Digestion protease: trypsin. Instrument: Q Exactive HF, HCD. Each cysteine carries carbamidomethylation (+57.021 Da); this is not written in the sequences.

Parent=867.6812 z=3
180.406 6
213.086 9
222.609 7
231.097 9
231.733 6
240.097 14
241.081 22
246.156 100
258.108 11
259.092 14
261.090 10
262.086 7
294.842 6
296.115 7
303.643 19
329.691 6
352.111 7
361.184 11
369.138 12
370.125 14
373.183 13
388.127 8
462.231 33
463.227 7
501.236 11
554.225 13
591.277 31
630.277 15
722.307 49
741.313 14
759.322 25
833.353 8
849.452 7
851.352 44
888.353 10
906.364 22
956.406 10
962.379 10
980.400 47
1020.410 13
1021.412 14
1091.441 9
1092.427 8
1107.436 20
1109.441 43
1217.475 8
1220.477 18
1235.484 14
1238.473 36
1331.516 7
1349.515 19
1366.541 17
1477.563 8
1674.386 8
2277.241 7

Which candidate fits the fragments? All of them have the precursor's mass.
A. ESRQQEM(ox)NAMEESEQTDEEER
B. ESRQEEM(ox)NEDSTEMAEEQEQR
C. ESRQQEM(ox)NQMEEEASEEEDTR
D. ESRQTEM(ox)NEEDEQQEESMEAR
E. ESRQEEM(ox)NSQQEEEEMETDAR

(E)
b and y ions matched to peaks: 4 for A, 6 for B, 2 for C, 5 for D and 19 for E.

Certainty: 0.99
Interpreted peaks: 246.16 (y(2) +AR); 361.18 (y(3) +D); 462.23 (y(4) +T); 591.28 (y(5) +E); 722.31 (y(6) +M); 851.35 (y(7) +E); 980.40 (y(8) +E); 1109.44 (y(9) +E); 1238.47 (y(10) +E); 1366.54 (y(11) +Q); 373.18 (b(3) +ESR); 501.24 (b(4) +Q); 630.28 (b(5) +E); 759.32 (b(6) +E); 906.36 (b(7) +M(ox)); 1020.41 (b(8) +N); 1107.44 (b(9) +S); 554.23 (b(9)++); 1235.48 (b(10) +Q); 833.35 (y(7)-H2O); 962.38 (y(8)-H2O); 1091.44 (y(9)-H2O); 1092.43 (y(9)-NH3); 1220.48 (y(10)-H2O); 1349.52 (y(11)-NH3); 1477.56 (y(12)-NH3); 741.31 (b(6)-H2O); 888.35 (b(7)-H2O); 956.41 (b(8)-CH4SO); 1217.48 (b(10)-H2O); 213.09 (int ET-H2O); 231.10 (int ET); 240.10 (int QE-H2O); 241.08 (int EE-H2O); 258.11 (int QE); 259.09 (int EE); 261.09 (int EM); 262.09 (int M(ox)N); 1021.41 (b(8) 13C)